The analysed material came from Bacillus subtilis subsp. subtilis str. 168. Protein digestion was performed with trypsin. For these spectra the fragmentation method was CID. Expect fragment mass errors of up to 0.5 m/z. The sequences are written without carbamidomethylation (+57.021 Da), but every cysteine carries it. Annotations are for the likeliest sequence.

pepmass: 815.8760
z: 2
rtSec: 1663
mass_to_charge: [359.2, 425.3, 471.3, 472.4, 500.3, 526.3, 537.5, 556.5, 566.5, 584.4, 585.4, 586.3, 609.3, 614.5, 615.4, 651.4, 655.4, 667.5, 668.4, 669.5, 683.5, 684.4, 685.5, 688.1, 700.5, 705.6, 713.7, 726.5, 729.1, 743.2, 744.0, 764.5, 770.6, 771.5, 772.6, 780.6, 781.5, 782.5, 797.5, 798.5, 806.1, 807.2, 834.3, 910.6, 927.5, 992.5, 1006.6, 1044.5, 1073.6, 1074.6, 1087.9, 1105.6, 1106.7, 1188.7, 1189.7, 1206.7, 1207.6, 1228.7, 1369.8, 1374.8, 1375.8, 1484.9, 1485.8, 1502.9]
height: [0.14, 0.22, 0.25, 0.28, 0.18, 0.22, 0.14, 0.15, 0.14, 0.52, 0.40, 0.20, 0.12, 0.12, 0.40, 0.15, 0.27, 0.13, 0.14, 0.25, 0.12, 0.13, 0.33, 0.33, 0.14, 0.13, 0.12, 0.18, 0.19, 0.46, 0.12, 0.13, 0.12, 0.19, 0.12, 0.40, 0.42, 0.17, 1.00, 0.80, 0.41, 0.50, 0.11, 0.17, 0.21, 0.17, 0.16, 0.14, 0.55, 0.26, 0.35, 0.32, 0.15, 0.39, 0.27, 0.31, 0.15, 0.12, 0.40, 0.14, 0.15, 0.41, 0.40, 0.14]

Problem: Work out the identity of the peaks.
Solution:
425.3 → y3 or b4-18
526.3 → y4
537.5 → y8^2+
685.5 → b11^2+
688.1 → y10^2+
743.2 → b12^2+ or y11-18^2+
764.5 → y6-17
780.6 → y12^2+
781.5 → y6
782.5 → y6 isotope
807.2 → p-18^2+
910.6 → y7
1006.6 → b8
1073.6 → y8
1074.6 → y8 isotope
1105.6 → b9
1106.7 → b9 isotope
1188.7 → y9
1189.7 → y9 isotope
1206.7 → b10
1207.6 → b10 isotope
1369.8 → b11
1374.8 → y10
1375.8 → y10 isotope
1484.9 → b12
1485.8 → b12 isotope
1502.9 → y11

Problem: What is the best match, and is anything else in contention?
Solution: AGQWDYERVTYDK, very strong

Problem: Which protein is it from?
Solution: Uncharacterized protein YlbA (ylbA, O34743), residues 31 to 43.

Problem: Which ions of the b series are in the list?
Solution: b8, b9, b10, b11 and b12.

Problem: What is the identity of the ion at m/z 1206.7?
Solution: Assignment for m/z 1206.7: b10, i.e. the first 10 residues (AGQWDYERVT), charge 1+.

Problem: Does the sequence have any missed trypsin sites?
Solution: Total missed: 1 (after R8).